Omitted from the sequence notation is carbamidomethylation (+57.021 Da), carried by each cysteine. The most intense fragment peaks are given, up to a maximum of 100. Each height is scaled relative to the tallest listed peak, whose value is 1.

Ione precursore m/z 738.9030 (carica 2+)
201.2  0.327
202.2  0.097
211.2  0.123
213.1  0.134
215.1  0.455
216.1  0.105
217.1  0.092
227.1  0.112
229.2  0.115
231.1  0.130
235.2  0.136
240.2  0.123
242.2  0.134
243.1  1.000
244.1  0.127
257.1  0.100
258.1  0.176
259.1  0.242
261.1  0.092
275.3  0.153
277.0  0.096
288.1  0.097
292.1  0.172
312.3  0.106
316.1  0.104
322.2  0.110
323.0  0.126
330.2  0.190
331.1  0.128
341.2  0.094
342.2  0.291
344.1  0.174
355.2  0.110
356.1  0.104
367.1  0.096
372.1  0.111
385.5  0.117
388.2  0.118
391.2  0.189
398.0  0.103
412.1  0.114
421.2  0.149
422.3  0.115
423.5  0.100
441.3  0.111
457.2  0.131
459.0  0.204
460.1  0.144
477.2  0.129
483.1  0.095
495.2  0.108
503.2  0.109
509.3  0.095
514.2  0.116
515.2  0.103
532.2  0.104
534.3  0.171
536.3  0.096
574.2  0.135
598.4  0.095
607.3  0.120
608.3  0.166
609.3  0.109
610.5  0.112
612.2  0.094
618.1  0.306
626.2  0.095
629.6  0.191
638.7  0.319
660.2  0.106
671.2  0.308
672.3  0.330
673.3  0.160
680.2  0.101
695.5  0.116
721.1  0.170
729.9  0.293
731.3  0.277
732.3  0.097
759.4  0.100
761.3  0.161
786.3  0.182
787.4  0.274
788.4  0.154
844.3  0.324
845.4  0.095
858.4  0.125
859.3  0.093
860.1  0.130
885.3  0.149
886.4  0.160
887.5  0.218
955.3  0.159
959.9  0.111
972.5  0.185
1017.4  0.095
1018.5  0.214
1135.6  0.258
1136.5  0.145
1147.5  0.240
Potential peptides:
- IEVYQLIDDIQK	0.99
Error: +2.9 ppm; Bond coverage: 7 of 11; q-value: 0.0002; Observed mass: 1475.791 Da
What each peak is: a2 = 215.1; b2 = 243.1; y2-H2O = 257.1; y2-NH3 = 258.1; y2 = 275.3; b3 = 342.2; y3 = 388.2; y4 = 503.2; y5 or y10 2+ = 618.1; prec-H2O 2+ = 729.9; y7 = 844.3; y7 iso1 = 845.4; y8 = 972.5; y9 = 1135.6; y9 iso1 = 1136.5

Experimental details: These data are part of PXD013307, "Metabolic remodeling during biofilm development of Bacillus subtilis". Sample: Bacillus subtilis subsp. subtilis NCIB 3610 = ATCC 6051 = DSM 10. Experimental condition: strain: NCIB 3610; material: pellicle biofilm cells; time: 28 h. Protease: trypsin. Ion dissociation was performed by HCD. The fragment scans are low resolution (about ±0.5 m/z).